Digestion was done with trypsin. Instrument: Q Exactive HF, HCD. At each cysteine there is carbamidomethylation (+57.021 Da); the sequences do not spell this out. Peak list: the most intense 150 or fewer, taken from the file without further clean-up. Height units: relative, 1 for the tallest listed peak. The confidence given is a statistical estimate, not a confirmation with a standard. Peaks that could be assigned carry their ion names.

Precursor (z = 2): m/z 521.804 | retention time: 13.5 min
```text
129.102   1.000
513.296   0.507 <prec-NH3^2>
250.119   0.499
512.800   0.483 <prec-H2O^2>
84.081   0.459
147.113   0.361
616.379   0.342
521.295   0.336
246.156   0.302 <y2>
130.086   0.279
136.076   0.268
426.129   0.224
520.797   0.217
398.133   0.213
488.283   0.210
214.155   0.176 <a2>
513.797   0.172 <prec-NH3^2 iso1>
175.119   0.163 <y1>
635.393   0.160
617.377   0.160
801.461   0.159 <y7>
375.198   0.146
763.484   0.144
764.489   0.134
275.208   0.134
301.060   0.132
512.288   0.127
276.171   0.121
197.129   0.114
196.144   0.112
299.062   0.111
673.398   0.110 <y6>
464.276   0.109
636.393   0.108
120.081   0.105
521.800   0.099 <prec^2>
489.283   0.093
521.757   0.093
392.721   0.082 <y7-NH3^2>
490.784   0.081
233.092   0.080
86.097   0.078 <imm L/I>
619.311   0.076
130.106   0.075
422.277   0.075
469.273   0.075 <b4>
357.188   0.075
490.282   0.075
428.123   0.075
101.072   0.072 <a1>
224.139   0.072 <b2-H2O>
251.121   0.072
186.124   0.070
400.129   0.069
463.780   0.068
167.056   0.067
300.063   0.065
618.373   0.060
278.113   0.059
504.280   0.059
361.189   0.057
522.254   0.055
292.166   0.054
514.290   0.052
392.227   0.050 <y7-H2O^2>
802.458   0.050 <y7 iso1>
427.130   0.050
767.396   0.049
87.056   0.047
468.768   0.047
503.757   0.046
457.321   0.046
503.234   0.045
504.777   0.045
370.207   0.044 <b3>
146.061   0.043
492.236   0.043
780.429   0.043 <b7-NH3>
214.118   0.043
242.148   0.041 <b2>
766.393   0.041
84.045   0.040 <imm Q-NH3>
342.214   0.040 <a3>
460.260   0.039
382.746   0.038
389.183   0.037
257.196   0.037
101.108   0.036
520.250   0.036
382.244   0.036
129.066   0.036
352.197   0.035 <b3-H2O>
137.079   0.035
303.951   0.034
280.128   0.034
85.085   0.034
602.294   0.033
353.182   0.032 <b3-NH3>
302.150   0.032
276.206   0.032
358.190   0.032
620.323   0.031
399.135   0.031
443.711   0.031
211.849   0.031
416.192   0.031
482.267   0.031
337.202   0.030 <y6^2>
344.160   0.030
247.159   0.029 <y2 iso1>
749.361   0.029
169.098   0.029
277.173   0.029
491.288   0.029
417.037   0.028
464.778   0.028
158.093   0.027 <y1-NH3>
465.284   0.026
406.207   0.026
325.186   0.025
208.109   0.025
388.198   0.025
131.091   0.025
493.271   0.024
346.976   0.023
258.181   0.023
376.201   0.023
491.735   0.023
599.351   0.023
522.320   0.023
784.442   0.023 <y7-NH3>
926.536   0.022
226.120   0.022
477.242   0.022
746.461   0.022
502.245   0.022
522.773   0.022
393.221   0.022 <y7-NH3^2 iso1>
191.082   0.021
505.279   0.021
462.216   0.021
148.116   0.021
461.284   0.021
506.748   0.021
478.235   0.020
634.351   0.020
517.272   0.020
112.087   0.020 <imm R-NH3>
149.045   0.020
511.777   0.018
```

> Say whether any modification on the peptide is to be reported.
None to report.

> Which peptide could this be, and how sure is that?
QIQVQTVAR
Assignment confidence: 95%
Probably mixed in: NYKNVFKK/2 at m/z 520.80, with y1 147.11, y2 275.21, b2 278.11, b3 406.21, y3 422.28, b4 520.25, y6 763.48